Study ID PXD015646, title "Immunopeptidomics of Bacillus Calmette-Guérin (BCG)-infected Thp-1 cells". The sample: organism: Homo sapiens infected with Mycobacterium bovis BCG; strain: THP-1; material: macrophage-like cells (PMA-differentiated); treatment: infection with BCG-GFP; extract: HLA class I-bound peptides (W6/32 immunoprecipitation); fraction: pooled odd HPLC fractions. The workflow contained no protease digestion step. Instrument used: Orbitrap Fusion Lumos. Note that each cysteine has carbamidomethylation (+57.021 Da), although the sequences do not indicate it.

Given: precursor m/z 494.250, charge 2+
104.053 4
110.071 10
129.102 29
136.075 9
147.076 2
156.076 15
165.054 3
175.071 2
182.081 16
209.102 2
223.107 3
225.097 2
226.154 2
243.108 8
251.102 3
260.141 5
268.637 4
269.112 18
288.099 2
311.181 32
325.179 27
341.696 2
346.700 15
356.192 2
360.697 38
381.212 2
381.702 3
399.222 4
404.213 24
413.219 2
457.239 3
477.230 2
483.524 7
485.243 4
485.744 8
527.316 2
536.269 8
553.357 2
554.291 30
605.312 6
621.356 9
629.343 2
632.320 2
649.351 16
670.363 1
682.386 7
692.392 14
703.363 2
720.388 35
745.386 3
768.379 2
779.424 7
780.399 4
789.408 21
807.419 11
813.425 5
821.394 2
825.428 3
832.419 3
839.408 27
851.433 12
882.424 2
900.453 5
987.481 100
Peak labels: 104.053 Imm-M; 110.071 Imm-H; 147.076 a2; 156.076 y1; 175.071 b2; 225.097 y2-H2O; 243.108 y2; 288.099 b3-H2O; 341.696 y6(2+); 356.192 y3; 457.239 y4; 485.243 precursor-H2O(2+); 554.291 y5; 682.386 y6; 745.386 b7; 813.425 y7; 832.419 b8; 900.453 y8
ID: SSMKPTLSH, probability 0.99
Mods: none
Formula: C41H70N12O14S
Monoisotopic mass: 986.4855 Da
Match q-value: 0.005
Observed mass: 986.485 Da
Another precursor seems to contribute: HARGNLASY (2+), giving 182.081 y1; 209.102 b2; 269.112 y2; 536.269 b5; 649.351 b6; 720.388 b7; 780.399 y7; 807.419 b8; 851.433 y8